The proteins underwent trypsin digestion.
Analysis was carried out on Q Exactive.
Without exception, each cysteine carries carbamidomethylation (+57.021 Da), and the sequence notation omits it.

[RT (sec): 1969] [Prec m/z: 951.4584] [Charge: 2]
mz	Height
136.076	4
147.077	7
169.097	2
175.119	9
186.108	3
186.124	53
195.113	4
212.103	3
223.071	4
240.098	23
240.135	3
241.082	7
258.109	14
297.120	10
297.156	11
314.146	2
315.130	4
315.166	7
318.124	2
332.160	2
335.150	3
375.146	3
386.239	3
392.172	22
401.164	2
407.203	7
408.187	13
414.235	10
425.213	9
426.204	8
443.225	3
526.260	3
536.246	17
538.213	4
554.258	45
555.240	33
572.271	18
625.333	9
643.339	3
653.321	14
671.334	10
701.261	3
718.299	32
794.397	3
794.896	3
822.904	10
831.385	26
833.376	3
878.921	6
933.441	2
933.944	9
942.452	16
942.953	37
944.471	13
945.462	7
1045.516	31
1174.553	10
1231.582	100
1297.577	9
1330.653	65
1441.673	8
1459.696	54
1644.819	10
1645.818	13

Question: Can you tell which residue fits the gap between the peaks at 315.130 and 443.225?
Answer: The two peaks differ by 128.095; this matches lysine (K), residue mass 128.095.

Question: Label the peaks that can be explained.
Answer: 136.076 = Y immonium | 175.119 = y1 | 186.124 = int GK | 240.098 = b2-H2O | 241.082 = b2-NH3 | 258.109 = b2 | 297.120 = b3-H2O | 297.156 = int GKE-H2O | 315.130 = b3 | 315.166 = int GKE | 318.124 = y2-NH3 | 335.150 = y2 | 375.146 = y3-NH3 | 392.172 = y3 | 414.235 = int GKEV | 425.213 = b4-H2O | 426.204 = b4-NH3 | 443.225 = b4 | 538.213 = y4-NH3 | 554.258 = b5-H2O | 555.240 = y4 | 572.271 = b5 | 643.339 = a6 | 653.321 = b6-H2O | 671.334 = b6 | 718.299 = y5 | 794.397 = y13²⁺ | 794.896 = y13²⁺+i | 822.904 = y14²⁺ | 831.385 = y6 | 942.452 = precursor-H2O²⁺ | 942.953 = precursor-NH3²⁺ | 944.471 = y7 | 1045.516 = y8 | 1174.553 = y9 | 1231.582 = y10 | 1330.653 = y11 | 1441.673 = y12-H2O | 1459.696 = y12 | 1644.819 = y14 | 1645.818 = y14+i

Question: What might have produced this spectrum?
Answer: EQGKEVGETLLYYGCR, probability 99%